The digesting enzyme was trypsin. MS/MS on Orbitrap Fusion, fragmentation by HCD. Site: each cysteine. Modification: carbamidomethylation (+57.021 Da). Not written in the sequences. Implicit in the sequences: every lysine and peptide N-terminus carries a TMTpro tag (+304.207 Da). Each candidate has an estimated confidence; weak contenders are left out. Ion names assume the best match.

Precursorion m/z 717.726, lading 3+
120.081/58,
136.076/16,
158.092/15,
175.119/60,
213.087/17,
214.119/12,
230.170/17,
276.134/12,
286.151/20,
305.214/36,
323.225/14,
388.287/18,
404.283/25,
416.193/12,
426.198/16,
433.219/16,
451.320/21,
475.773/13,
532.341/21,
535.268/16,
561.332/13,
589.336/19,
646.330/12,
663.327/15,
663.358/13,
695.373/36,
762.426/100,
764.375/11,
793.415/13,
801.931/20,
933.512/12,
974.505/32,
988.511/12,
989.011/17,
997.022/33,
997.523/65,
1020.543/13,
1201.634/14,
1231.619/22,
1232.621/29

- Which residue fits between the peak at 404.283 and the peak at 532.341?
  The residue mass of glutamine (Q) is 128.059, which matches the gap of 128.058.

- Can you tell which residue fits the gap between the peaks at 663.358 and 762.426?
  The gap comes to 99.068. The residue that fits is valine (V), residue mass 99.068.

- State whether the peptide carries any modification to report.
  No, nothing to report.

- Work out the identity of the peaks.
  175.119 -> y1 +R, 663.358 -> y5, 762.426 -> y6 +V, 974.505 -> y8 +PD, 1201.634 -> y10 +LN, 404.283 -> b1 +V, 532.341 -> b2 +Q, 475.773 -> b5 2+ +FRD, 589.336 -> b7 2+ +LN, 695.373 -> b9 2+ +PD, 801.931 -> b11 2+ +VN, 158.092 -> y1-NH3, 286.151 -> y2-NH3, 433.219 -> y3-NH3, 646.330 -> y5-NH3, 933.512 -> b5-NH3, 793.415 -> b11-NH3 2+, 213.087 -> internal PD, 214.119 -> internal VN, 276.134 -> internal QF, 426.198 -> internal NPDV, 120.081 -> imm. F, 305.214 -> tag ion

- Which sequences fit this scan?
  {"VQFRDLNPDVNVFQR": "very strong, 99%"}

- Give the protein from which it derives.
  V-type proton ATPase 116 kDa subunit a 1 (Atp6v0a1, P25286), residues 35 to 49.

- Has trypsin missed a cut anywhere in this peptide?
  Yes, 1; the enzyme did not cut after R4.